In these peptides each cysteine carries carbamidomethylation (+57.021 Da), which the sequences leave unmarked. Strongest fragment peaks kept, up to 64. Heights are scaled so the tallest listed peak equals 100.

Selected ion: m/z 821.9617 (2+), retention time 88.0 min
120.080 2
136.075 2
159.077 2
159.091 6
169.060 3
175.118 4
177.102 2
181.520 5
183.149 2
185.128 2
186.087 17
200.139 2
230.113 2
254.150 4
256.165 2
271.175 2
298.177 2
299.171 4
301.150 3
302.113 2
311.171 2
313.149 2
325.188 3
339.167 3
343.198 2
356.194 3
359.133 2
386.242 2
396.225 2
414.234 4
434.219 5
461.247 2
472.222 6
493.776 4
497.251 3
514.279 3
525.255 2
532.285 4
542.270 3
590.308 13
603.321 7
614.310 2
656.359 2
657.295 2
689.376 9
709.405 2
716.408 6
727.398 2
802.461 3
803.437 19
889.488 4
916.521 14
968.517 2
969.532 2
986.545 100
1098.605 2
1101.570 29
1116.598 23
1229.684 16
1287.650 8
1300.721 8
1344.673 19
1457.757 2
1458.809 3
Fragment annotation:
y1 175.12
y4 461.25
y5 532.29
y6 603.32
y7 716.41
y8 803.44
y9 916.52
y11 1116.60
y12 1229.68
y13 1300.72
b2 185.13
b4 343.20
b5 414.23
b7 656.36
b8 727.40
y5-H2O 514.28
b3-H2O 254.15
b4-H2O 325.19
b5-H2O 396.23
a5 386.24
int(ASA) 230.11
int(AAL) 256.17
int(ASAA) 301.15
Peptide: LASAALEALSIAAASQR
Estimated confidence: very high
PTMs: none | Chemical formula: C70H123N21O24 | Theoretical neutral mass: 1641.9050 Da | Mass error: +2.3 ppm | Explained intensity: 33% | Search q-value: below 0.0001 | Protein's organism: Toxoplasma gondii | Measured neutral mass: 1641.909 Da
Probable second peptide in the scan: ANLGWDPSLVGVGMAR, 2+, precursor 821.92. Ions: b2 186.09, b3 299.17, b4 356.19, y4 434.22, b5 542.27, y6 590.31, b6 657.30, y7 689.38, y8 802.46, y9 889.49, y10 986.55, y11 1101.57, y12 1287.65, y13 1344.67, y14 1457.76

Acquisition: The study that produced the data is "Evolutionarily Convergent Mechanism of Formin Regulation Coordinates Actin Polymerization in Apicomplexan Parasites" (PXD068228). Organism: Toxoplasma gondii ME49. Conditions of this sample: strain: ME49; extract: in-gel tryptic digest. The digesting enzyme was trypsin. Which instrument? Orbitrap Eclipse.